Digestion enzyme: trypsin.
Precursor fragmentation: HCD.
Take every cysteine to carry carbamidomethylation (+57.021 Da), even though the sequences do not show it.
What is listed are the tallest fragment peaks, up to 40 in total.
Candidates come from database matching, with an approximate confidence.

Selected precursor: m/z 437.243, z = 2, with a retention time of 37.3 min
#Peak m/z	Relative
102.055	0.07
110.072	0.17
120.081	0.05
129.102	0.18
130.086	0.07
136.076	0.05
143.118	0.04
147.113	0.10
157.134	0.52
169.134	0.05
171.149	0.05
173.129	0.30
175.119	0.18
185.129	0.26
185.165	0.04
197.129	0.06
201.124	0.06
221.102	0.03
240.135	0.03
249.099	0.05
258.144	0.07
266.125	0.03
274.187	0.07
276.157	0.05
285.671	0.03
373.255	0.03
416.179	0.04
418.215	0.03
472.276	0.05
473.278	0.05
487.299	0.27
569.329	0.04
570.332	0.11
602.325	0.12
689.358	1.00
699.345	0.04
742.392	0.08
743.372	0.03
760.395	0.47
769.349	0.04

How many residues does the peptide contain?
8 amino acid residues.

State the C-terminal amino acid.
Arginine (R).

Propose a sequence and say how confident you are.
{"LASDNVVR": 0.99}

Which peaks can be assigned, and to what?
175.12 y1 | 274.19 y2 | 373.26 y3 | 487.30 y4 | 602.33 y5 | 689.36 y6 | 760.40 y7 | 185.13 b2 | 743.37 y7-NH3 | 157.13 a2 | 416.18 int SDNV